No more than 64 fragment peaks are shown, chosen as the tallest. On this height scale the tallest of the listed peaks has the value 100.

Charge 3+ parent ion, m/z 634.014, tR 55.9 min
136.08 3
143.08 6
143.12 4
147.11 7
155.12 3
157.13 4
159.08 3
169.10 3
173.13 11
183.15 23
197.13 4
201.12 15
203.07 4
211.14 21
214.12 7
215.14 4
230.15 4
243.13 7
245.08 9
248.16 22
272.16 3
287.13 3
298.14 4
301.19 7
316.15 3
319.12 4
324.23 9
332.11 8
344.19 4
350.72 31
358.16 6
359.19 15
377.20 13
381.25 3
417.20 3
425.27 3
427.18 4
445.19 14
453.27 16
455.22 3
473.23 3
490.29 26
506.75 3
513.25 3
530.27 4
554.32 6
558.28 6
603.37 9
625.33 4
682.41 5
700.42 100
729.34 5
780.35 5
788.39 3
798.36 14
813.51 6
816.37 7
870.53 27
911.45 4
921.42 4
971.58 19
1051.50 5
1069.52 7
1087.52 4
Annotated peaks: 147.11 y1, 159.08 internal-TG, 173.13 a2, 183.15 internal-LP-CO, 197.13 internal-LT-H2O, 201.12 b2, 203.07 internal-SD, 211.14 internal-LP, 215.14 internal-LT, 230.15 y2-H2O, 243.13 internal-EL, 245.08 internal-DE, 248.16 y2, 272.16 internal-LTG, 298.14 b3-H2O, 316.15 b3, 324.23 internal-LPI, 332.11 internal-SDE, 350.72 y6++, 358.16 internal-DEL, 359.19 y3-H2O, 377.20 y3, 381.25 internal-GLPI, 417.20 a4, 427.18 b4-H2O, 445.19 b4, 453.27 internal-PIIE, 490.29 y4, 554.32 internal-PIIET, 558.28 b5, 603.37 y5, 682.41 y6-H2O, 700.42 y6, 729.34 b8, 798.36 b9-H2O, 813.51 y7, 816.37 b9, 870.53 y8, 911.45 b10-H2O, 971.58 y9, 1069.52 b12-H2O, 1087.52 b12
Likeliest peptide: LSDELGGGSLTGLPIIETK
Confidence in the match: confident, 99%
Elemental formula: C83H142N20O30 | Calculated mass: 1899.0201 Da | Intensity explained: 85% | Bond coverage: 15 of 18 | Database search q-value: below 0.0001 | Protein: ATP synthase subunit alpha (atpA, Q0RDB2) | Protein positions: 316-334

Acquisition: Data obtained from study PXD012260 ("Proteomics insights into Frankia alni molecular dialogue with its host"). The sample originates from Frankia alni ACN14a. Sample details: strain: ACN14a. Enzyme used for proteolysis: trypsin. The instrument used was Q Exactive.